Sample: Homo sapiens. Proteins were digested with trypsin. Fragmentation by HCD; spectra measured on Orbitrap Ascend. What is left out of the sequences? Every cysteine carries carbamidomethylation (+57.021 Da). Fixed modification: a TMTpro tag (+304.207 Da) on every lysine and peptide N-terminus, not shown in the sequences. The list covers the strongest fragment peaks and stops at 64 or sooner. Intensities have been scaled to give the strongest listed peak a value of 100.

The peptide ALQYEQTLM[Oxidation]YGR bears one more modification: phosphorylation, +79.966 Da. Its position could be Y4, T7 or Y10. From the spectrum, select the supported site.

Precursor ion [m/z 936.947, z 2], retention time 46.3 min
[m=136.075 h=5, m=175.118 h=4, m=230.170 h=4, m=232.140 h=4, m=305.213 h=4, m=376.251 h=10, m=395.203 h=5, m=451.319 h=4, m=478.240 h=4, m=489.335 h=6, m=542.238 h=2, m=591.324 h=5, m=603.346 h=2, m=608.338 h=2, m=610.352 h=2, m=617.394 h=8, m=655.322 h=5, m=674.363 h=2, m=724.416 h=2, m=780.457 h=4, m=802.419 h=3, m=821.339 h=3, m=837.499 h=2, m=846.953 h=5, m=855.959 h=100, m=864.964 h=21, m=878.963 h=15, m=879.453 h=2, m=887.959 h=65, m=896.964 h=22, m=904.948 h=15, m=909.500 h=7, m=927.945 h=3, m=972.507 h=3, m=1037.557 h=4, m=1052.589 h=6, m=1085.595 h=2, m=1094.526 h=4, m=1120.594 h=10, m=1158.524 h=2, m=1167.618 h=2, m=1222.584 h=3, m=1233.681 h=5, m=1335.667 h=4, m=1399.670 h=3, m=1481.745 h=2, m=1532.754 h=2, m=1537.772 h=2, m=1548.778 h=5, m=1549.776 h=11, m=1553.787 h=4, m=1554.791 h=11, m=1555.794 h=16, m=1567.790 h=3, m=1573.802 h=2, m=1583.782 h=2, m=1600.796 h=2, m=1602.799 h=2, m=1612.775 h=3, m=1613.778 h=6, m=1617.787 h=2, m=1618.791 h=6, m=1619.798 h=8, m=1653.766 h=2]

Supporting ion data: b4 at 780.457, b5 at 909.500 and b6 at 1037.557. Fit: T7, not Y4. y3 at 395.203, y4 at 542.238 and y5 at 655.322 can be matched with the modification on T7, but not with it on Y10. The peptide is ALQYEQT[Phospho]LM[Oxidation]YGR, with the modification on T7.

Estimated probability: 0.99
Peak assignments: {"y1 +R": 175.118, "y2 +G": 232.140, "y3 +Y": 395.203, "y4 +M[Oxidation]": 542.238, "y5 +L": 655.322, "b1 +A": 376.251, "b2 +L": 489.335, "b3 +Q": 617.394, "b4 +Y": 780.457, "b5 +E": 909.500, "b6 +Q": 1037.557, "y4-64": 478.240, "y5-64": 591.324, "y9-98": 1158.524, "y11-98": 1399.670, "b7-98": 1120.594, "b8-98": 1233.681, "b11-98": 1600.796, "prec-98(2+)": 887.959, "prec-64(2+)": 904.948, "prec-18(2+)": 927.945, "imm(Y)": 136.075, "cleaved tag": 305.213}